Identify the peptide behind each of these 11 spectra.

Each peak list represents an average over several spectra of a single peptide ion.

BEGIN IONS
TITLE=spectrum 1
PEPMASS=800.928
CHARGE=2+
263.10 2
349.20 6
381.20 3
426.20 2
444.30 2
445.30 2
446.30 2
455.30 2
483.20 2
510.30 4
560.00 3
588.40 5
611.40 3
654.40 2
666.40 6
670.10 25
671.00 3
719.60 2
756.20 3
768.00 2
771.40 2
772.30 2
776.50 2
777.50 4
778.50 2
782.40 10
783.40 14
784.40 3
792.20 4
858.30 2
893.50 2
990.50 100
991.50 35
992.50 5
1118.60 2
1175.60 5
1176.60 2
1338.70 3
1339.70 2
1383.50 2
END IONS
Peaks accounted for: 510.30 (y4), 666.40 (y6), 990.50 (y9), 1118.60 (y10), 560.00 (y10++), 1175.60 (y11), 588.40 (y11++), 1338.70 (y12), 670.10 (y12++), 263.10 (b2), 426.20 (b3), 483.20 (b4), 611.40 (b5), 992.50 (b9), 777.50 (y7-NH3), 778.50 (y7-NH3 iso1), 991.50 (y9 iso1), 1176.60 (y11 iso1), 1339.70 (y12 iso1)
Call: YVYGKPVQGVAYTR
Probability correct: 99%
Alternatives: nothing close
Cleavages seen: 7 of 13 | Species: Rattus norvegicus | Residues whose order the peaks leave open: Y1-V2, P6-Q8, A11-R14

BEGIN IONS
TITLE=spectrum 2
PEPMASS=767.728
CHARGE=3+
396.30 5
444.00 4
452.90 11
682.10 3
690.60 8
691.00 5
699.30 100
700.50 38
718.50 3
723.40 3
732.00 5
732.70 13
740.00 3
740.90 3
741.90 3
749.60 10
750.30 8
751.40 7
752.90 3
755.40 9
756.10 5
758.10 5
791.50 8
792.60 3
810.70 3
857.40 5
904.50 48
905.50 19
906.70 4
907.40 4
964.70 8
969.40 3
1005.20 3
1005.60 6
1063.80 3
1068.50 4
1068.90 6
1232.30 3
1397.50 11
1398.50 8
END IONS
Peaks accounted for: 791.50 (y6), 904.50 (y7), 452.90 (y7++), 1397.50 (b13), 699.30 (b13++), 792.60 (y6 iso1), 905.50 (y7 iso1), 1398.50 (b13 iso1)
Call: YM(+15.99)IGVTYGGDNIPLSPYRIR
Probability correct: 85%
Alternatives: nothing close
Cleavages seen: 2 of 19 | Residues whose order the peaks leave open: Y1-P13, S15-R20

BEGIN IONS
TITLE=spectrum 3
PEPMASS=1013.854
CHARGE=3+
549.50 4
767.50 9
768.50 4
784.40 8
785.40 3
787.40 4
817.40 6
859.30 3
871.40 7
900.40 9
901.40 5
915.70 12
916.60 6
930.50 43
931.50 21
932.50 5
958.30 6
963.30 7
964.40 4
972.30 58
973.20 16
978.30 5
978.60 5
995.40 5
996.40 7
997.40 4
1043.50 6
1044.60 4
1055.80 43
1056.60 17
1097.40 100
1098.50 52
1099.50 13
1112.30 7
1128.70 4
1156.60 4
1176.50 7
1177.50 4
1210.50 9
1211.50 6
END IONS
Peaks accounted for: 784.40 (y6), 871.40 (y7), 1097.40 (y9), 1210.50 (y10), 978.60 (y16++), 1055.80 (y18++), 817.40 (b7), 930.50 (b8), 915.70 (b16++), 972.30 (b17++), 1128.70 (b20++), 931.50 (b8 iso1), 1098.50 (y9 iso1), 1211.50 (y10 iso1)
Call: YKGQQVLIPGFNIEELLPESPGEYYR
Probability correct: 90%
Alternatives: nothing close
Cleavages seen: 7 of 25 | Residues whose order the peaks leave open: Y1-L7, P9-G10, F11-L16, P18-E19, P21-R26

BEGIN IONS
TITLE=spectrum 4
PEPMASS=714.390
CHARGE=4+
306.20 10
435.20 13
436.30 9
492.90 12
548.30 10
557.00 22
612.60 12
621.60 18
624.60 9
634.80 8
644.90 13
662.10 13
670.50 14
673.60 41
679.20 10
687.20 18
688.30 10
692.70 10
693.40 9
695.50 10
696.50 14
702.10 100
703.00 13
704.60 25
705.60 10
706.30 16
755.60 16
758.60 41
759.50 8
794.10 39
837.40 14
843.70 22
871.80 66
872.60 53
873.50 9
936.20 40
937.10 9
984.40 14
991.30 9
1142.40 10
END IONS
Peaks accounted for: 644.90 (y11++), 673.60 (y12++), 702.10 (y13++), 758.60 (y14++), 794.10 (y15++), 843.70 (y16++), 871.80 (y17++), 936.20 (y18++), 624.60 (y18+++), 492.90 (b9++), 634.80 (b12++), 670.50 (b13++), 755.60 (b15++)
Call: YQKPVLAAIQGVALGGGLELALGC(+57.02)HYR
Probability correct: 90%
Alternatives: nothing close
Cleavages seen: 8 of 26 | Species: Rattus norvegicus | Residues whose order the peaks leave open: Y1-I9, G17-R27

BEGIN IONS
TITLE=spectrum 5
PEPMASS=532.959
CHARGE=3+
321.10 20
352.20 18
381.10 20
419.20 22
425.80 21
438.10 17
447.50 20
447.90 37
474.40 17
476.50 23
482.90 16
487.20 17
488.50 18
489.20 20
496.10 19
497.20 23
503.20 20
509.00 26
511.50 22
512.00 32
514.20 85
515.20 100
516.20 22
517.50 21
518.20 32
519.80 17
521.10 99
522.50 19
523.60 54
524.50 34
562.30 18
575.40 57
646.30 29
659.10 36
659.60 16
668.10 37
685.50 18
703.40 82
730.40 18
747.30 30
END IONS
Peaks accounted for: 474.40 (y4), 575.40 (y5), 646.30 (y6), 703.40 (y7), 352.20 (y7++), 425.80 (y8++), 482.90 (y9++), 518.20 (y10++), 668.10 (y13++), 747.30 (b7), 447.90 (b8++), 476.50 (b9++), 512.00 (b10++), 562.30 (b5 or b11++)
Call: YVTVVANFGATVVEK
Probability correct: 99%
Alternatives: nothing close
Cleavages seen: 8 of 14 | Species: Rattus norvegicus | Residues whose order the peaks leave open: Y1-V2, T3-V5, V12-K15

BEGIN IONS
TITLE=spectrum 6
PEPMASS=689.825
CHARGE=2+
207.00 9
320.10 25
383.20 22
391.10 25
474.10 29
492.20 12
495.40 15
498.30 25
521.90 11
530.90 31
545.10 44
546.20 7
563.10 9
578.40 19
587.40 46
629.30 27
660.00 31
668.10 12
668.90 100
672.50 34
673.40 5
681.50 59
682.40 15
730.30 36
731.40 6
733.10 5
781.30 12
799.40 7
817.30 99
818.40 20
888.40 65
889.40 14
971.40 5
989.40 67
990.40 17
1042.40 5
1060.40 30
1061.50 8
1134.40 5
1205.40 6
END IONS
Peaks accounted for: 383.20 (y3), 498.30 (y4), 629.30 (y5), 730.30 (y6), 817.30 (y7), 888.40 (y8), 989.40 (y9), 495.40 (y9++), 1060.40 (y10), 530.90 (y10++), 587.40 (y11++), 799.40 (y7-H2O), 971.40 (y9-H2O), 1042.40 (y10-H2O), 521.90 (y10-H2O++), 578.40 (y11-H2O++), 731.40 (y6 iso1), 818.40 (y7 iso1), 889.40 (y8 iso1), 990.40 (y9 iso1), 1061.50 (y10 iso1)
Call: (+42.01)-YLATASTMDHAR
Probability correct: 99%
Alternatives: nothing close
Cleavages seen: 9 of 11 | Species: Rattus norvegicus | Residues whose order the peaks leave open: H10-R12

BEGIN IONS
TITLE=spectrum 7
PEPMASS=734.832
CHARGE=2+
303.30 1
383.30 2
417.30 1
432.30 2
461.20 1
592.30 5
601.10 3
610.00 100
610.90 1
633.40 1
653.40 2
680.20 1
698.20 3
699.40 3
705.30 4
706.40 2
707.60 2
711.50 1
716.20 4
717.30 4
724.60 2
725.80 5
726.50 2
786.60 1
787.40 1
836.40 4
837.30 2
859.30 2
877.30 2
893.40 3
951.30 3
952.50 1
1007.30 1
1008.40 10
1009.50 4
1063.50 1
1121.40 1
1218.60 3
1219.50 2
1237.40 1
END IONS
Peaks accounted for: 592.30 (y5), 705.30 (y6), 836.40 (y7), 951.30 (y8), 1008.40 (y9), 1218.60 (y11), 610.00 (y11++), 653.40 (y12++), 725.80 (precursor-H2O++), 706.40 (y6 iso1), 837.30 (y7 iso1)
Call: YSPLGDMLC(+57.02)EAGR
Probability correct: 99%
Alternatives: nothing close
Cleavages seen: 7 of 12 | Species: Rattus norvegicus | Residues whose order the peaks leave open: P3-L4, C9-R13

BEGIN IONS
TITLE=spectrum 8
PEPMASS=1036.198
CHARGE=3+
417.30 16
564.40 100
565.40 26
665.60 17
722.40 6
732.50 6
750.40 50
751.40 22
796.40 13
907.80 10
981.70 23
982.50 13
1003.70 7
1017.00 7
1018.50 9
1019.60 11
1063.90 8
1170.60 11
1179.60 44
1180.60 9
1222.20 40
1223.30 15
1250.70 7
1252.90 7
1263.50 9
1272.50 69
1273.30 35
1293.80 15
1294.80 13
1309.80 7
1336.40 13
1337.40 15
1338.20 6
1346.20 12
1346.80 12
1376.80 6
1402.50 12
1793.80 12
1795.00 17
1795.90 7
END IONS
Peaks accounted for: 417.30 (y3), 564.40 (y4), 665.60 (y5), 796.40 (y6), 981.70 (y8), 1309.80 (y12), 907.80 (y16++), 1252.90 (y22++), 750.40 (b7), 1293.80 (b12), 1063.90 (b20++), 1272.50 (b24++), 1402.50 (b26++), 732.50 (b7-H2O), 1263.50 (b24-H2O++), 722.40 (a7), 1003.70 (a10), 565.40 (y4 iso1), 751.40 (b7 iso1), 1294.80 (b12 iso1)
Call: YIGGVLFPPSYVPM(+15.99)IFSGLAGQMTFIER
Probability correct: 90%
Alternatives: nothing close
Cleavages seen: 10 of 27 | Species: Rattus norvegicus | Residues whose order the peaks leave open: Y1-L6, P8-V12, P13-F16, S17-A20, G21-Q22, E27-R28

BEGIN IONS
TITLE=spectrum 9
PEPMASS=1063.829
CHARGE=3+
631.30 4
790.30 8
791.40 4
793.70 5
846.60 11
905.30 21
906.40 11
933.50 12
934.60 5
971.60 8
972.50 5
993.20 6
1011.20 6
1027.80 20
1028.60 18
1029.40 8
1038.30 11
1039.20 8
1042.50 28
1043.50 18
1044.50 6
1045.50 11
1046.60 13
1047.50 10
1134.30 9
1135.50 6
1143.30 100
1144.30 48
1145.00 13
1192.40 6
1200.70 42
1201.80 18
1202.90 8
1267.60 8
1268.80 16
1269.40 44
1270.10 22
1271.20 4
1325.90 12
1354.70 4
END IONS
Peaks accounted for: 631.30 (y6), 1042.50 (y10), 1267.60 (y12), 1354.70 (y13), 1038.30 (y19++), 1143.30 (y21++), 1200.70 (y22++), 1269.40 (y23++), 846.60 (y23+++), 1325.90 (y24++), 971.60 (y26+++), 790.30 (b6), 905.30 (b7), 791.40 (b6 iso1), 906.40 (b7 iso1), 1043.50 (y10 iso1)
Call: YNDFLHDPLSLC(+57.02)EAC(+57.02)SPKPNAENAISAR
Probability correct: 90%
Alternatives: nothing close
Cleavages seen: 10 of 27 | Species: Rattus norvegicus | Residues whose order the peaks leave open: Y1-N2, D3-F4, P8-L9, S10-C15, P17-K18, P19-E22, N23-R28

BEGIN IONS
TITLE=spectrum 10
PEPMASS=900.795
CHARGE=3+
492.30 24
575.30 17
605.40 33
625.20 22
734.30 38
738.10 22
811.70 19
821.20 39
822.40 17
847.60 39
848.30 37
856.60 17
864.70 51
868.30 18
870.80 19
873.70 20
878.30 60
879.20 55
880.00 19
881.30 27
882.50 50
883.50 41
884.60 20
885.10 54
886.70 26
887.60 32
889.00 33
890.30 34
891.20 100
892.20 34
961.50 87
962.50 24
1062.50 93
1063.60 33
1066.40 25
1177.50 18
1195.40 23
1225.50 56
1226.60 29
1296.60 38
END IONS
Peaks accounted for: 492.30 (y4), 605.40 (y5), 734.30 (y6), 847.60 (y7), 961.50 (y9), 1062.50 (y10), 1225.50 (y11), 1296.60 (y12), 870.80 (b16++), 962.50 (y9 iso1), 1063.60 (y10 iso1), 1226.60 (y11 iso1)
Call: YNIQGLVIIGGFEAYTGGLELMEGR
Probability correct: 90%
Alternatives: nothing close
Cleavages seen: 8 of 24 | Species: Rattus norvegicus | Residues whose order the peaks leave open: Y1-E13, M22-R25

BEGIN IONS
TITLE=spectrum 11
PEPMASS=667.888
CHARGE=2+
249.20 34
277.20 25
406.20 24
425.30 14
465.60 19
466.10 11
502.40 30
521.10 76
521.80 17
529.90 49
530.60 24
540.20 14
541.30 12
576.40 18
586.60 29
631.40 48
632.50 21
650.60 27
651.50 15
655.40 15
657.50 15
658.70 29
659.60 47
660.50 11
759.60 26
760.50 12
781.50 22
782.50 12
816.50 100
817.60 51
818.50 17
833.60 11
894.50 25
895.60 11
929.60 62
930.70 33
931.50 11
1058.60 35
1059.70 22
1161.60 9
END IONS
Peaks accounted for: 502.40 (y4), 631.40 (y5), 759.60 (y6), 816.50 (y7), 929.60 (y8), 465.60 (y8++), 1058.60 (y9), 529.90 (y9++), 586.60 (y10++), 277.20 (b2), 406.20 (b3), 576.40 (b5), 833.60 (b7), 249.20 (a2), 632.50 (y5 iso1), 760.50 (y6 iso1), 817.60 (y7 iso1), 930.70 (y8 iso1), 1059.70 (y9 iso1)
Call: YLELGKETLLR
Probability correct: 99%
Alternatives: nothing close
Cleavages seen: 7 of 10 | Species: Rattus norvegicus | Residues whose order the peaks leave open: T8-R11

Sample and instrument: The sample was obtained from Rattus norvegicus. The spectra were recorded with CID fragmentation. Fragments were measured at unit resolution, so match them within 0.5 m/z.